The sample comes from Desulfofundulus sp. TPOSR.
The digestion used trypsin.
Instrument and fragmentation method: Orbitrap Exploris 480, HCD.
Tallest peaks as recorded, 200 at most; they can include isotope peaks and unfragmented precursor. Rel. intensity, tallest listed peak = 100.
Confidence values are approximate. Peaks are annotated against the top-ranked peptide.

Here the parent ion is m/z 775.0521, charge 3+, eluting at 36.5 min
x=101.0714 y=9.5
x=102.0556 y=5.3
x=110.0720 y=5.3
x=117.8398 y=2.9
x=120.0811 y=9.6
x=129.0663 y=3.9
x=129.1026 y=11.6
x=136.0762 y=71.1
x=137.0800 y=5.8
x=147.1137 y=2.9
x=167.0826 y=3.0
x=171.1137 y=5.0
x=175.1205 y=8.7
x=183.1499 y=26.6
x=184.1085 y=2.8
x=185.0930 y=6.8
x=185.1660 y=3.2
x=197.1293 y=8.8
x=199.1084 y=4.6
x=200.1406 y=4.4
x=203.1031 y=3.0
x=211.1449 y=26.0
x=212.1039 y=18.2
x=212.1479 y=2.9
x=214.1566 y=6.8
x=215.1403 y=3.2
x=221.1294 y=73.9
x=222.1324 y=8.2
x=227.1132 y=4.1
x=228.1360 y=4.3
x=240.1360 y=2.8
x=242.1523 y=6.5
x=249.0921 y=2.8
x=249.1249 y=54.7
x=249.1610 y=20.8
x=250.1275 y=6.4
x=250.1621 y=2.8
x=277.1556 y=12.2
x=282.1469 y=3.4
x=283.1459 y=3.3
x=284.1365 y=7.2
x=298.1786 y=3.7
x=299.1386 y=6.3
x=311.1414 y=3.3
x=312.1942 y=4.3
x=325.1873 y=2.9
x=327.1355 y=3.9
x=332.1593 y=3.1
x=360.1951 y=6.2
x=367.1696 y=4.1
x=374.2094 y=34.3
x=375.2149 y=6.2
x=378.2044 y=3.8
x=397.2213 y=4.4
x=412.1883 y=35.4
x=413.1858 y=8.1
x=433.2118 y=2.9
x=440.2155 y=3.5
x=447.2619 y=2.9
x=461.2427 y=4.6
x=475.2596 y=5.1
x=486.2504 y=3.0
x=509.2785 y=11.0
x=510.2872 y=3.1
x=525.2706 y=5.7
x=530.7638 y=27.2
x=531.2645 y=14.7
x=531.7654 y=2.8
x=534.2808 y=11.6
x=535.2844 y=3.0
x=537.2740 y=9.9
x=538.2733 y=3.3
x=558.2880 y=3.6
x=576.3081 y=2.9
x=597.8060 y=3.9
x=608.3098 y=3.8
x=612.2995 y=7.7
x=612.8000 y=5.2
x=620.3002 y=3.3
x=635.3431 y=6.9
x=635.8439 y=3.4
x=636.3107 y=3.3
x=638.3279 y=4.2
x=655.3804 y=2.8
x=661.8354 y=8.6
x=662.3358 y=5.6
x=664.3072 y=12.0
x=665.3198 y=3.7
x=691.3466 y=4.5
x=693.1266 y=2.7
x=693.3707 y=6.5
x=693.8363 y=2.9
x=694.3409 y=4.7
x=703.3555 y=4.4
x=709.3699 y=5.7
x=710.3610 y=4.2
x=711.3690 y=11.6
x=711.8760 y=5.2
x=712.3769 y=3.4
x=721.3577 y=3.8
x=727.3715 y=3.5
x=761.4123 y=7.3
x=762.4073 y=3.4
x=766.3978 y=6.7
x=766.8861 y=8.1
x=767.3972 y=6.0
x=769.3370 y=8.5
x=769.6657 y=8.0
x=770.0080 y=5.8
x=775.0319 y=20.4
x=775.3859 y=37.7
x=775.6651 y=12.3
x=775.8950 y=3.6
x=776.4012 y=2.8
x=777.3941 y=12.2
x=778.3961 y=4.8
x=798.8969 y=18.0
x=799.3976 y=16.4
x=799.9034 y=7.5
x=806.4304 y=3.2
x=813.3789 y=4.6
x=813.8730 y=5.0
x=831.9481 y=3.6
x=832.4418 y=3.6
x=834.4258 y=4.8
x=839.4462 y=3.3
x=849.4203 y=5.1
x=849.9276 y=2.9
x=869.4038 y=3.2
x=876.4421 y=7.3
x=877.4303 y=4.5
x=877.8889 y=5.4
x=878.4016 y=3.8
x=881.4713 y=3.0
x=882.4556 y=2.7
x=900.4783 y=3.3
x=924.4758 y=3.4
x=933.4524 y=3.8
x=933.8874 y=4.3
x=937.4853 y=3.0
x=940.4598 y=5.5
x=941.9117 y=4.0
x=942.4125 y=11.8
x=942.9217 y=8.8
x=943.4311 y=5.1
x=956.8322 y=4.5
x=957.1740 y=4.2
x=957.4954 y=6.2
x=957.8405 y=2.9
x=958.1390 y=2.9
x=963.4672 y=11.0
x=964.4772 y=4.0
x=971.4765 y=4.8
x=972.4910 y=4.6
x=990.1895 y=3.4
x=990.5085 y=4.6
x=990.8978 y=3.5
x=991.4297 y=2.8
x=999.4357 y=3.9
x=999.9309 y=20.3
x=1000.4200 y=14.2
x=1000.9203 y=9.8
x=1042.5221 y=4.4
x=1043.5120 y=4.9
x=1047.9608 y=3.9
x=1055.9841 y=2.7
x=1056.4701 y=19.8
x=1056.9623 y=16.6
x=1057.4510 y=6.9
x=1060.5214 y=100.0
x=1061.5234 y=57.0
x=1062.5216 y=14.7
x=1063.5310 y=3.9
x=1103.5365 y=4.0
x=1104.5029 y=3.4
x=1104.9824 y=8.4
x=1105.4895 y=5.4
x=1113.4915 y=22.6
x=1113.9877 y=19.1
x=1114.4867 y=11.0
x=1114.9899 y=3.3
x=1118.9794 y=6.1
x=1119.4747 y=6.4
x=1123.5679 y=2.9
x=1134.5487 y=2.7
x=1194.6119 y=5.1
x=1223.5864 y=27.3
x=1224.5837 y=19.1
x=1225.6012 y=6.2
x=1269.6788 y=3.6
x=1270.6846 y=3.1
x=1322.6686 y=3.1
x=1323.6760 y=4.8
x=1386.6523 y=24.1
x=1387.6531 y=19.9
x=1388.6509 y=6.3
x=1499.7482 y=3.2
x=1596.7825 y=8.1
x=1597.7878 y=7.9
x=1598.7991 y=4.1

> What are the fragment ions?
- 227.11: y2 +HA
- 284.14: y3 +G
- 397.22: y4 +I
- 534.28: y5 +H
- 761.41: y7 +NL
- 876.44: y8 +D
- 963.47: y9 +S
- 1060.52: y10 +P
- 530.76: y10^2
- 1223.59: y11 +Y
- 612.30: y11^2
- 1386.65: y12 +Y
- 1596.78: y14 +PI
- 798.90: y14^2
- 849.42: y15^2 +T
- 249.12: b2 +TF
- 412.19: b3 +Y
- 525.27: b4 +I
- 727.37: b6 +TT
- 608.31: b5-H2O
- 221.13: a2
- 167.08: int. PS-H2O
- 171.11: int. IG
- 183.15: int. PI-CO
- 185.09: int. PS
- 197.13: int. IT-H2O
- 199.11: int. TP
- 200.14: int. NL-CO
- 203.10: int. TT
- 211.14: int. PI
- 215.14: int. IT
- 228.14: int. NL
- 249.16: int. YI-CO
- 277.16: int. YI
- 283.15: int. FY-CO
- 299.14: int. YY-CO
- 311.14: int. FY
- 312.19: int. TPI
- 327.14: int. YY
- 360.20: int. YIT-H2O
- 374.21: int. PIY
- 378.20: int. YIT
- 475.26: int. TPIY
- 537.27: int. PIYY
- 664.31: int. PSDNLH
- 721.36: int. PIYYPS
- 110.07: Imm-H
- 120.08: Imm-F
- 136.08: Imm-Y
- 137.08: Imm-Y iso1
- 212.15: int. PI iso1
- 222.13: a2 iso1
- 250.13: b2 iso1
- 250.16: int. YI-CO iso1
- 375.21: int. PIY iso1
- 531.26: y10^2 iso1
- 531.77: y10^2 iso2
- 535.28: y5 iso1
- 538.27: int. PIYY iso1
- 612.80: y11^2 iso1
- 799.40: y14^2 iso1
- 799.90: y14^2 iso2
- 849.93: y15^2 iso1
- 964.48: y9 iso1
- 1061.52: y10 iso1
- 1062.52: y10 iso2
- 1063.53: y10 iso3
- 1224.58: y11 iso1
- 1387.65: y12 iso1
- 1388.65: y12 iso2
- 1597.79: y14 iso1
- 1598.80: y14 iso2

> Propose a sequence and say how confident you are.
1) TFYITTPIYYPSDNLHIGHA (confident, 99%)

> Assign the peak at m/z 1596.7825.
m/z 1596.7825 represents y14, namely the last 14 residues (PIYYPSDNLHIGHA), charge 1+.